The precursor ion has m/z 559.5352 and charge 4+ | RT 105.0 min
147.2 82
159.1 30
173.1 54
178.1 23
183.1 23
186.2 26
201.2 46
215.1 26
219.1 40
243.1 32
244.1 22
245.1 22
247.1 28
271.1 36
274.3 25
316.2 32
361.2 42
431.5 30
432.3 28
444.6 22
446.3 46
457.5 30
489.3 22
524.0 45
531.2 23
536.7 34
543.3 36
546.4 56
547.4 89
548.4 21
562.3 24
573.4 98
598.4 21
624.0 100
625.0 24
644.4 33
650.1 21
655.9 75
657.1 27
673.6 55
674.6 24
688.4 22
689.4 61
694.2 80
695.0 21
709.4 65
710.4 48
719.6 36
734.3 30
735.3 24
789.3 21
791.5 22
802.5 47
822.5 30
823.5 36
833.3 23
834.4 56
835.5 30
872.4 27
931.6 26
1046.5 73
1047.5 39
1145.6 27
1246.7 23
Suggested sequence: unidentified
Precursor neutral mass: 2234.112 Da

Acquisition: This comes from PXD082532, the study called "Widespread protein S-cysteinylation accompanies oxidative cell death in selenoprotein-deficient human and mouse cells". Organisms in this study: Homo sapiens and Mus musculus. Recorded for this sample: extract: in-gel tryptic digest. Proteins were digested with trypsin. The mass spectrometer used was Orbitrap Fusion Lumos, with HCD as the fragmentation method. Fragment tolerance: 0.5 m/z.